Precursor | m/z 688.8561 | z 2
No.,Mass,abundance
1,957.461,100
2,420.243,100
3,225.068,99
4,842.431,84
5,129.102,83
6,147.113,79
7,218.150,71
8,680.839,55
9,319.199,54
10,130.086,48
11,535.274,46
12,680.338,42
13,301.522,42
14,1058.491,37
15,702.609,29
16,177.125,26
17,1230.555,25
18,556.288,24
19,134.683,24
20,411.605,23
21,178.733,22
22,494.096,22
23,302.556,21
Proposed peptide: RAEKELDDTTAK - very likely
Calculated mass: 1375.6943 Da; Precursor mass error: +2.4 ppm; Share of listed intensity explained: 69%; Bond coverage: 5 of 11; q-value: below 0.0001; Source protein: Ribosome-recycling factor (frr, A0ABY6IET0); Residues: 155-166; Organism: Streptomyces peucetius; Precursor neutral mass: 1375.698 Da; Stretches of unproven order: R1-D7
Annotation: {"y1-H2O": 129.102, "y1-NH3": 130.086, "y1": 147.113, "y2": 218.150, "y3": 319.199, "y4": 420.243, "y5": 535.274, "precursor-NH3(2+)": 680.338, "precursor-NH3(2+) 13C": 680.839, "b7": 842.431, "b8": 957.461, "b9": 1058.491}

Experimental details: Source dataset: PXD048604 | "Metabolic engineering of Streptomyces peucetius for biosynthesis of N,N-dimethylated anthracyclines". The specimen is from Streptomyces peucetius subsp. caesius. Biomass lysed in SDS buffer, chloroform-methanol precipitation, RapiGest, DTT/iodoacetamide, trypsin digestion, StageTip C18 desalting; nanoLC (HSS T3 C18) on Q Exactive HF, positive DDA, MaxQuant LFQ. Cleaved with trypsin. Instrument: Q Exactive HF (fragmentation by HCD).